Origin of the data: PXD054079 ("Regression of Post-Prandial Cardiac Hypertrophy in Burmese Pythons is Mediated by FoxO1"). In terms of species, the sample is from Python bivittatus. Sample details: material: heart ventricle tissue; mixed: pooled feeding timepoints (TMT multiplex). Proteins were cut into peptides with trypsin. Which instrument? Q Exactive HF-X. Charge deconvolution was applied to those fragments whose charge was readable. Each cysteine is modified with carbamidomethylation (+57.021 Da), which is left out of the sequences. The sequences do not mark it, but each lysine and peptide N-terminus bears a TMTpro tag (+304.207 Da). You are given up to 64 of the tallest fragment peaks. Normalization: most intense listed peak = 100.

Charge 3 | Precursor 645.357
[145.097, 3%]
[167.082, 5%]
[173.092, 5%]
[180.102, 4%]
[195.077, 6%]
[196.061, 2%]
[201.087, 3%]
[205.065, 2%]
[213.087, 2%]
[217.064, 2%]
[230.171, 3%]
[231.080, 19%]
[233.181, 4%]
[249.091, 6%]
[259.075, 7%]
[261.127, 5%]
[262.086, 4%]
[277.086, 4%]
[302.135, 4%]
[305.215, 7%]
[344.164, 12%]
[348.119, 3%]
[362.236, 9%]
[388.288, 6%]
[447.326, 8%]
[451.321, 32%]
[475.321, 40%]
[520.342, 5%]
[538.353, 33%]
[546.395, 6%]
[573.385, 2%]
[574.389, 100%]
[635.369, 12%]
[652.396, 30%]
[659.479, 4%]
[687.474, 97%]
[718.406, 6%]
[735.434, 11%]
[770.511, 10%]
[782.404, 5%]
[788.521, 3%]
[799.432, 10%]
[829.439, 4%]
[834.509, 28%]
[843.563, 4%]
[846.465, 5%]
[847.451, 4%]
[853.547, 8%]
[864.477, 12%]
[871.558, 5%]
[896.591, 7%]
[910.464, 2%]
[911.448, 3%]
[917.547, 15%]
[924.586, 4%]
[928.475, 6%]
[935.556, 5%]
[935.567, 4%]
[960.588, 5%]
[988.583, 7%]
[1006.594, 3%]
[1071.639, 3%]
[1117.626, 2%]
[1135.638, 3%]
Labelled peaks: [(574.389, "b3"), (687.474, "b4"), (475.321, "b2"), (538.353, "y2"), (451.321, "y1"), (652.396, "y3"), (834.509, "b5"), (231.080, "internal-M(+15.99)T-H2O"), (917.547, "b6-H2O"), (864.477, "y5-CH4SO"), (635.369, "y3-NH3"), (735.434, "y4-CH4SO"), (770.511, "b5-CH4SO"), (799.432, "y4"), (362.236, "b1"), (447.326, "a2"), (988.583, "b7-H2O"), (259.075, "internal-EM(+15.99)-H2O"), (305.215, "intact tag"), (928.475, "y5"), (546.395, "a3"), (249.091, "internal-M(+15.99)T"), (173.092, "internal-TA"), (871.558, "b6-CH4SO"), (782.404, "y4-NH3"), (520.342, "y2-H2O"), (935.556, "b6"), (261.127, "internal-LM(+15.99)"), (277.086, "internal-EM(+15.99)"), (262.086, "internal-M(+15.99)N"), (659.479, "a4"), (302.135, "internal-TAE"), (1071.639, "b8-CH4SO"), (145.097, "internal-TA-CO"), (201.087, "internal-AE"), (1006.594, "b7"), (1135.638, "b8"), (911.448, "y5-NH3"), (910.464, "y5-H2O"), (1117.626, "b8-H2O")]
Top candidate: GIVLM(+15.99)TAEM(+15.99)NSK
Confidence in the match: 99%
Theoretical neutral mass: 1933.0510 Da; Intensity explained: 84%; Backbone bonds with an ion: 11 of 11; Taxon: Python bivittatus